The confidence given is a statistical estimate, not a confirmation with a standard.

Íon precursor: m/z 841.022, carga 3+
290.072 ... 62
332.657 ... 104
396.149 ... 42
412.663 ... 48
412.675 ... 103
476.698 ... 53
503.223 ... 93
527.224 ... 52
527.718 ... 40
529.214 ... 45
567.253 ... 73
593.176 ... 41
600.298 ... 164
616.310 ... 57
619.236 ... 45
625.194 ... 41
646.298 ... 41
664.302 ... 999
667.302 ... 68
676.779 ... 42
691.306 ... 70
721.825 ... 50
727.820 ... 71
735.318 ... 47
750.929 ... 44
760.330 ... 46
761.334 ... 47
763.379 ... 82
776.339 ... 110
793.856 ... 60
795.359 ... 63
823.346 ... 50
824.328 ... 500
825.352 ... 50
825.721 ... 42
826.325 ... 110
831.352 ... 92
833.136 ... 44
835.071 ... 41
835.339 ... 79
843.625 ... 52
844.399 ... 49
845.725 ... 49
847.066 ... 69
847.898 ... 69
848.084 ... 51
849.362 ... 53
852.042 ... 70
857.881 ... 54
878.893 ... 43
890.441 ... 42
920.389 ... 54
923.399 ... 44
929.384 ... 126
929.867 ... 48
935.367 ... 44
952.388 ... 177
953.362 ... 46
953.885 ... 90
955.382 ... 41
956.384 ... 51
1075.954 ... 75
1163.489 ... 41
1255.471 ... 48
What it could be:
1) VKDC[+57.0215]IFC[+57.0215]ELTDSTQC[+57.0215]PGTSM[+15.9949]R 0.99
Formula: C101H165N29O38S4 | Calculated monoisotopic mass: 2520.0753 Da | Share of listed intensity explained: 56% | Bond coverage: 11 of 20 | Residues whose order the peaks leave open: V1-C4, L9-D11, G17-R21
Peak assignments: 332.657 -> y6^2 | 412.675 -> y7^2 | 476.698 -> y8^2 | 503.223 -> b4 | 527.224 -> y9^2 | 567.253 -> y5 | 616.310 -> b5 | 619.236 -> y11-18^2 | 646.298 -> y6-18 | 664.302 -> y6 | 691.306 -> b11^2 | 735.318 -> y13^2 | 763.379 -> b6 | 776.339 -> b13-18^2 | 824.328 -> y7 | 835.339 -> precursor-17^3 | 849.362 -> b14^2 | 920.389 -> b15-18^2 | 923.399 -> b7 | 929.384 -> b15^2 | 935.367 -> y8-17 | 952.388 -> y8

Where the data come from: The digesting enzyme was trypsin. Instrument = timsTOF Pro.